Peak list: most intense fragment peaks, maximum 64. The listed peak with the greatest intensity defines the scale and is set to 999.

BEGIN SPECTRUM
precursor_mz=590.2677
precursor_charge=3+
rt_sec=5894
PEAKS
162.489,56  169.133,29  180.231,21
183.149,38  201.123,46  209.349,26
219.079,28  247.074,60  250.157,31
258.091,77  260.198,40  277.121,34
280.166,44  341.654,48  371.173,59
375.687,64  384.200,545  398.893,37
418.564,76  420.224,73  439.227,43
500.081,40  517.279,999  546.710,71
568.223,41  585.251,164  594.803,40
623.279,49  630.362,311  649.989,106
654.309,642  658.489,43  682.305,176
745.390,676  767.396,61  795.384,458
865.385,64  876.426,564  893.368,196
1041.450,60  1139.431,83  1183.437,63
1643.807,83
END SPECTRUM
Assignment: KEEES[Phospho]PIMDLPC[Carbamidomethyl]LK
Chance of being right: 99%
Modified residues: phosphorylation on S5 and carbamidomethylation on C12; Calculated mass: 1767.7824 Da; Intensity explained: 63%; Backbone bonds with an ion: 6 of 13; Source protein: Microtubule-associated protein 1B-like isoform X1 (LOC113066880, A0A6P6ME03); Location: 2915-2928; Measured neutral mass: 1767.781 Da; Termini: one end was not made by the enzyme
Peak identities: 219.079 int MD-CO, 247.074 int MD, 258.091 int PC[Carbamidomethyl], 260.198 y2, 341.654 b6-H3PO4^2, 371.173 int LPC[Carbamidomethyl], 420.224 y3, 517.279 y4, 585.251 b5-H3PO4, 630.362 y5, 682.305 b6-H3PO4, 745.390 y6, 795.384 b7-H3PO4, 876.426 y7, 893.368 b7, 1041.450 b9-H3PO4, 1139.431 b9

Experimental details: The sample is from Carassius carassius. Sample conditions: material: brain; extract: phosphopeptides (TiO2 enrichment). Proteolysis was carried out with trypsin. Spectrometer: Q Exactive.